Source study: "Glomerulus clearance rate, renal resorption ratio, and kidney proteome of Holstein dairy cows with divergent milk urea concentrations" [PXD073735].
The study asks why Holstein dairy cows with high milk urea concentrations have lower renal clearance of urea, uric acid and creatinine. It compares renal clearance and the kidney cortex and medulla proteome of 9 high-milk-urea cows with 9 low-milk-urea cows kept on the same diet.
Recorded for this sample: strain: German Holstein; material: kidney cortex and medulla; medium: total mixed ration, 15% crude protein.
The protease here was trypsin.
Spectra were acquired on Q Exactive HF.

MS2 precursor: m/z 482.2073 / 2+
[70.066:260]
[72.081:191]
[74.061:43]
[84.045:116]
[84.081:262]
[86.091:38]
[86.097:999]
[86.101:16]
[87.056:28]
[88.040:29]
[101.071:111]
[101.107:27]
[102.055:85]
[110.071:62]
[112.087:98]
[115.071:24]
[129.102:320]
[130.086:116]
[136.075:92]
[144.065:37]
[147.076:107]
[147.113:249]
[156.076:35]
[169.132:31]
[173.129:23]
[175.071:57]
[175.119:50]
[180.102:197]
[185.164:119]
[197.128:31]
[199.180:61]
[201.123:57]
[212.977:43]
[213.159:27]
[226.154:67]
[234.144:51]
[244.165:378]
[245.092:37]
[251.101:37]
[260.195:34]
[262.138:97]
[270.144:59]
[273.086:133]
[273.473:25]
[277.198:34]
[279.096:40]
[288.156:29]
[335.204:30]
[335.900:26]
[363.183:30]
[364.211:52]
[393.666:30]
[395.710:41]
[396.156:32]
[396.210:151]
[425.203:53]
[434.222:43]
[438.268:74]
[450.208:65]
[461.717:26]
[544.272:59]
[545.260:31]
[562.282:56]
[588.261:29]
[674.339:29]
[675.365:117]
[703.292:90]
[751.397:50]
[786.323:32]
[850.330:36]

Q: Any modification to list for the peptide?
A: Yes, the following: oxidation on M2.

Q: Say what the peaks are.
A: 147.113 y_1 +K, 262.138 y_2 +D, 425.203 y_3 +Y, 588.261 y_4 +Y, 703.292 y_5 +D, 850.330 y_6 +M[Oxidation], 129.102 y_1-H2O, 130.086 y_1-NH3, 197.128 b_2-CH4SO, 450.208 precursor-CH4SO++, 84.081 imm K-NH3, 86.097 imm L/I, 88.040 imm D, 101.107 imm K, 136.075 imm Y

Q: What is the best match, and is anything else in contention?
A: {"LM[Oxidation]DYYDK": "90%"}